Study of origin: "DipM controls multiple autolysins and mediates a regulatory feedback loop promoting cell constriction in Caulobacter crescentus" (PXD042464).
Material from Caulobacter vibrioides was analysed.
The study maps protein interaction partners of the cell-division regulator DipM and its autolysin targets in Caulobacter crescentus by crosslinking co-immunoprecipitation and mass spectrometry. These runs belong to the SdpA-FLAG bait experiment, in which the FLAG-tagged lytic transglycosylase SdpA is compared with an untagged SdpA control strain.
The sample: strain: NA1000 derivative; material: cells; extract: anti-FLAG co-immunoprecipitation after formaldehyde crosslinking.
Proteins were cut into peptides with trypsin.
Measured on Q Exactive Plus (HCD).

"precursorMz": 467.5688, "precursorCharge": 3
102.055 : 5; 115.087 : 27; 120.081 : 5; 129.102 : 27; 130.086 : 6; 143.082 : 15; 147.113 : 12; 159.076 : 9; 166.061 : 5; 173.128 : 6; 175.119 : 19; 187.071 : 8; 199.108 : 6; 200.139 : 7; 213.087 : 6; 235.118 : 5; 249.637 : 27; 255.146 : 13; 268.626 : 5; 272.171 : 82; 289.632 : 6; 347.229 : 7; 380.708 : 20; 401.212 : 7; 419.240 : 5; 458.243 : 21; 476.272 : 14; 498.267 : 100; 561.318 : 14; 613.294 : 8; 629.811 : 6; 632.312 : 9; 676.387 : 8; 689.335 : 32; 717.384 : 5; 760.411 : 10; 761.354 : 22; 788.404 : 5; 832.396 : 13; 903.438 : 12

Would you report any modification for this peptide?
No, none.

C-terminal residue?
Arginine, symbol R.

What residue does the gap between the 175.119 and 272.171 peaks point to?
With a residue mass of 97.053, proline (P) matches the gap of 97.052.

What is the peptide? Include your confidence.
AAGRFEGVDPEPR [confident, 99%]

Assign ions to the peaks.
  175.119 y1
  272.171 y2
  401.212 y3
  498.267 y4
  249.637 y4^2
  613.294 y5
  629.811 y11^2
  143.082 b2
  632.312 b6
  689.335 b7
  788.404 b8
  903.438 b9
  255.146 y2-NH3
  115.087 a2
  760.411 a8
  159.076 internal EG-CO
  187.071 internal EG
  213.087 internal DP
  102.055 Imm-E
  120.081 Imm-F

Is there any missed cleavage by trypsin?
Missed cleavages: 1; C-terminal to R4.